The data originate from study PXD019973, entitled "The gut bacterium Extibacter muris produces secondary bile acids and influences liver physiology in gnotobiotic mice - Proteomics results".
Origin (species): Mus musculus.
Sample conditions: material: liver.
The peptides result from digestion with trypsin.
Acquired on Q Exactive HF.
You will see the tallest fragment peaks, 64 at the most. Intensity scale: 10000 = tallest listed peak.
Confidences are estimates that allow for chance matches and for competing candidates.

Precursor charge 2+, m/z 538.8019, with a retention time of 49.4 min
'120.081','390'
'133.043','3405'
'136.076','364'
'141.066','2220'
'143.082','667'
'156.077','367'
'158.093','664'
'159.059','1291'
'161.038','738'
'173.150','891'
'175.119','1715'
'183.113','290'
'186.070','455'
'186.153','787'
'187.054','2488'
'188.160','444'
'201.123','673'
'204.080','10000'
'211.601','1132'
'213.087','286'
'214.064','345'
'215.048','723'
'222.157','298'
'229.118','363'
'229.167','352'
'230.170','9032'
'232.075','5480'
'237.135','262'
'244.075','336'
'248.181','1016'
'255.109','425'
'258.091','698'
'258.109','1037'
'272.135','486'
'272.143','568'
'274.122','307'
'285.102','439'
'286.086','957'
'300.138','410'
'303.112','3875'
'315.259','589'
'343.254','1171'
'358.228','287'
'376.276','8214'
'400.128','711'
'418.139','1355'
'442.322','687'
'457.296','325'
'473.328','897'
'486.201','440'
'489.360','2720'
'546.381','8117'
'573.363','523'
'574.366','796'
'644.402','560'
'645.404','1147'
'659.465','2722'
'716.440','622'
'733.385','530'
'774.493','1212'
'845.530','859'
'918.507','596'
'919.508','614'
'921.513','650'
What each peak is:
* 376.276 = y1 +K[TMT6plex]
* 489.360 = y2 +L
* 546.381 = y3 +G
* 659.465 = y4 +L
* 774.493 = y5 +D
* 845.530 = y6 +A
* 232.075 = b2 +C[Carbamidomethyl]A
* 303.112 = b3 +A
* 418.139 = b4 +D
* 214.064 = b2-H2O
* 285.102 = b3-H2O
* 400.128 = b4-H2O
* 133.043 = a1
* 204.080 = a2
* 143.082 = int. AA
* 201.123 = int. DL-CO
* 229.118 = int. DL
* 258.109 = int. AAD
* 230.170 = intact tag
Putative peptide: C[Carbamidomethyl]AADLGLK[TMT6plex], near certain, 99%
PTMs: carbamidomethylation on C1 and a TMT 6/10/11-plex tag on K8; Chemical formula: C43[13C]4H82N11[15N]O14S; Matched intensity: 66%; Cleavages seen: 6 of 7; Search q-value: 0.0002; Protein match: Adenosine 5'-monophosphoramidase HINT1 (Hint1, P70349); Species: Mus musculus